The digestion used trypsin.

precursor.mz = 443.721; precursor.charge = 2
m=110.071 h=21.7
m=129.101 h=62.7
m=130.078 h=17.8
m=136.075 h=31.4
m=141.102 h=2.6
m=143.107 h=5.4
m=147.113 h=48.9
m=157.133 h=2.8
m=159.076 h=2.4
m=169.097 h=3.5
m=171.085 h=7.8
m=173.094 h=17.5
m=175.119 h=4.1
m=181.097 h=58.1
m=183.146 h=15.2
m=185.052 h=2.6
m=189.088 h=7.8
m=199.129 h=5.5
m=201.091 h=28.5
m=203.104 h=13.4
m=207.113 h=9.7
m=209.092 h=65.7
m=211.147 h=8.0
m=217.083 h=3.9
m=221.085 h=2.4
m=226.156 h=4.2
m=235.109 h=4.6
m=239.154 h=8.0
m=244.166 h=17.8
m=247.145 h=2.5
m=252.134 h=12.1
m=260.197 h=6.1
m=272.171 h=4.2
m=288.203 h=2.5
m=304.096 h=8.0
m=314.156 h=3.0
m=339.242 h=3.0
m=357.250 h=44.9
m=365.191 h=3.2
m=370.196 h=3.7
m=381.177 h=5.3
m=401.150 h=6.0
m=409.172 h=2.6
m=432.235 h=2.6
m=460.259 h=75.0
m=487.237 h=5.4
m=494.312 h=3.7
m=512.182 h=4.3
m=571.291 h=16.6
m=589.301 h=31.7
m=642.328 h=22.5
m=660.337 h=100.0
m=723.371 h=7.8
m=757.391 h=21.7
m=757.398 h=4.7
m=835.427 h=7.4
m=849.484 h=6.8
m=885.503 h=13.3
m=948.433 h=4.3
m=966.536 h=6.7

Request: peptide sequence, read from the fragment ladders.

Neutral mass 885.427 Da (precursor m/z 443.721, 2+).

Here is the y series, read from the C-terminus and starting from water plus a proton (19.018):
y1 147.113: +128.095 = K
y2 260.197: +113.084 = L/I
y3 357.250: +97.053 = P
y4 460.259: +103.009 = C
y5 589.301: +129.042 = E
y6 660.337: +71.036 = A
y7 757.391: +97.054 = P
Between the last y ion and the whole peptide (MH+): 129.04 = E

So the match is EPAECPIK, and its mass works out to 885.427 Da. The mass differences alone cannot distinguish L from I.

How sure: 99%
Annotated peaks: 129.101 y1-H2O | 141.102 internal-PA-CO | 147.113 y1 | 169.097 internal-PA | 209.092 b2-H2O | 260.197 y2 | 304.096 internal-AEC | 314.156 internal-CPI | 357.250 y3 | 370.196 y7-H2O++ | 401.150 internal-PAEC | 409.172 b4-H2O | 460.259 y4 | 512.182 b5-H2O | 571.291 y5-H2O | 589.301 y5 | 642.328 y6-H2O | 660.337 y6 | 757.391 y7